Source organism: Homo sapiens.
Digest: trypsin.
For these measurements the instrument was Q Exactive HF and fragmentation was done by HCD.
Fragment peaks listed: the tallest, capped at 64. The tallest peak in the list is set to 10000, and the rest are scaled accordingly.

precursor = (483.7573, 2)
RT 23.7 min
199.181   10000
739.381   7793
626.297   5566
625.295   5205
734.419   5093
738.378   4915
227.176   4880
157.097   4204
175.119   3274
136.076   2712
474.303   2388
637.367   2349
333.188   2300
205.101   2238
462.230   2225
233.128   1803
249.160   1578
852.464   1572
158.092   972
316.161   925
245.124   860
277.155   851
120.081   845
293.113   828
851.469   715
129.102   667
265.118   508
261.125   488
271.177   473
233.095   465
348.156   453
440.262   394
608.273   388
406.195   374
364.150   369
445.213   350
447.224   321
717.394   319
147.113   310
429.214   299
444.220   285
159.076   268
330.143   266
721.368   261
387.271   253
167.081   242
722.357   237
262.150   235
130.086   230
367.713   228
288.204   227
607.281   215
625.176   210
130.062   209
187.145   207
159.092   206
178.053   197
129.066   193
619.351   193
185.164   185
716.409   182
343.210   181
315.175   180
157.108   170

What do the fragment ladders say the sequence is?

Converting the precursor at m/z 483.7573 (2+) to neutral mass gives 965.500 Da.

For the y series, read from the C-terminus and start from water plus a proton (19.018):
y1 175.119: +156.101 = R
y2 288.204: +113.085 = L/I
y3 387.271: +99.067 = V
y4 474.303: +87.032 = S
y5 637.367: +163.064 = Y
y6 734.419: +97.052 = P
Final y -> MH+: 232.09 = a gap that fits M + T (order open)

Combined: [232.09 Da]PYSVLR. These steps give only the mass of each gap. Mass does not tell L from I, so L stands for either.

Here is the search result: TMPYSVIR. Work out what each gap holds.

Gap 232.09 -> TM (232.088)
The peptide's calculated mass is 965.500 Da.

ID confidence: 99%
Fragment ions: 175.119 y1; 288.204 y2; 387.271 y3; 474.303 y4; 637.367 y5; 734.419 y6; 367.713 y6++; 233.095 b2; 157.108 y1-H2O; 158.092 y1-NH3; 271.177 y2-NH3; 619.351 y5-H2O; 716.409 y6-H2O; 717.394 y6-NH3; 205.101 a2; 330.143 internal PYS-H2O; 348.156 internal PYS; 447.224 internal PYSV; 136.076 Imm-Y